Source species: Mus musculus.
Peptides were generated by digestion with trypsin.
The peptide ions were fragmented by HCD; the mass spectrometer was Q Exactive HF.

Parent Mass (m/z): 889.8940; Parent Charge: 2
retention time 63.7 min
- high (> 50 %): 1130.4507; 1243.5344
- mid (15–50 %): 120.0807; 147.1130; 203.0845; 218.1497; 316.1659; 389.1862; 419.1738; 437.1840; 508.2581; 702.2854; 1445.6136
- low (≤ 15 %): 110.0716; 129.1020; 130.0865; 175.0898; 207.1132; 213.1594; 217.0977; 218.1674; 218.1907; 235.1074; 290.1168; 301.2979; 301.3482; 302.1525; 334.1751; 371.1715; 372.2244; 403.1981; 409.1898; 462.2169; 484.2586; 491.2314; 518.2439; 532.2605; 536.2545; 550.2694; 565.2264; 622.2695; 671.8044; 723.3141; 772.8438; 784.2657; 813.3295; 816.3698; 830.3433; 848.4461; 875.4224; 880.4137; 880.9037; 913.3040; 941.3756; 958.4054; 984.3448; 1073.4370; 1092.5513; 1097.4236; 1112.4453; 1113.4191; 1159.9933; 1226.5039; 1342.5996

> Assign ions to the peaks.
110.0716 imm. H, 120.0807 imm. F, 129.1020 y1-H2O+, 130.0865 y1-NH3+, 147.1130 y1+, 175.0898 VC-CO internal, 203.0845 VC internal, 207.1132 a2+, 213.1594 VL internal, 217.0977 b2-H2O+, 218.1497 y2+, 235.1074 b2+, 290.1168 SVC internal, 302.1525 VCV internal, 316.1659 b3-H2O+, 334.1751 b3+, 389.1862 SVCV internal, 409.1898 a4+, 419.1738 b4-H2O+, 437.1840 b4+, 462.2169 y4+, 508.2581 a5+, 518.2439 b5-H2O+, 536.2545 b5+, 565.2264 y5+, 622.2695 y11++, 671.8044 y12++, 702.2854 y6+, 723.3141 y13++, 772.8438 y14++, 830.3433 y7+, 941.3756 y8-NH3+, 958.4054 y8+, 1073.4370 y9+, 1112.4453 y10-H2O+, 1113.4191 y10-NH3+, 1130.4507 y10+, 1226.5039 y11-NH3+, 1243.5344 y11+, 1342.5996 y12+, 1445.6136 y13+

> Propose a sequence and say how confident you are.
FSVCVLGDQQHCDEAK
Conf.: 0.99

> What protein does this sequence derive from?
Ribosomal protein (Rpl10a, Q5XJF6), residues 63 to 78.

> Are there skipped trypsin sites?
None present.

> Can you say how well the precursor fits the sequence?
-1.6 ppm, based on a calculated m/z of 889.8955.